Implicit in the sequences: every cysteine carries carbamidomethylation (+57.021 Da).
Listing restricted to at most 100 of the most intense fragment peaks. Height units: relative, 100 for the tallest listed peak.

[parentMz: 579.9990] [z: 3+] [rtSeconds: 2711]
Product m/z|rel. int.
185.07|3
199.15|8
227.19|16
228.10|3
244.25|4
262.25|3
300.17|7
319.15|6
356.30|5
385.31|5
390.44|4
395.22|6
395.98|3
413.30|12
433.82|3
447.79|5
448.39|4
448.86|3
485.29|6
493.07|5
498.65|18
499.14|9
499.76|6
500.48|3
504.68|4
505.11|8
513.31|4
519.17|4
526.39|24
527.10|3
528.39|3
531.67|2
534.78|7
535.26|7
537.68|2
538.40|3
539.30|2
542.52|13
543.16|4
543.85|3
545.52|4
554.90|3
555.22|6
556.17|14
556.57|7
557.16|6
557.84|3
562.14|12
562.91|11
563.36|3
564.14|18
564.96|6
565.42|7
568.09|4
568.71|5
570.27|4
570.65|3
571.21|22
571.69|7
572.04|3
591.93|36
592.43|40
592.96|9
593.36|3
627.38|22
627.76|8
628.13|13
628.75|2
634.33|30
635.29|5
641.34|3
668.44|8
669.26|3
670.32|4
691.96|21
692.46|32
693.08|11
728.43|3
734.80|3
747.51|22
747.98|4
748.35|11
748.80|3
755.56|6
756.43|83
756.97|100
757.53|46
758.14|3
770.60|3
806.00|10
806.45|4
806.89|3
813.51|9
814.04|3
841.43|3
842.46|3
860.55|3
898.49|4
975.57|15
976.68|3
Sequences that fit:
1. ELIGITQSEPVVSLPR (probable)
Formula: C77H132N20O25; Precursor mass error: +4.6 ppm; Backbone bonds with an ion: 7 of 15; Measured neutral mass: 1736.975 Da; Residues whose order the peaks leave open: E1-I3, S8-V11, S13-R16
Interpreted peaks: 356.30 is b3 | 413.30 is b4 | 526.39 is b5 | 556.17 is y10++ | 571.21 is y5 | 627.38 is b6 | 634.33 is b12++ | 668.44 is b13-H2O++ | 691.96 is y13++ | 755.56 is b7

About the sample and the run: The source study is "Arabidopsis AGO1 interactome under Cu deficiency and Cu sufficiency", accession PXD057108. This one is from Arabidopsis thaliana. Recorded for this sample: strain: Col-0; material: seedlings; time: 12 days growth; extract: Strep-Tactin affinity purification of TST-AGO1 complexes. Proteins were proteolysed with trypsin. Setup: Orbitrap Fusion, CID. Low-resolution MS/MS; allow 0.5 m/z on fragment masses.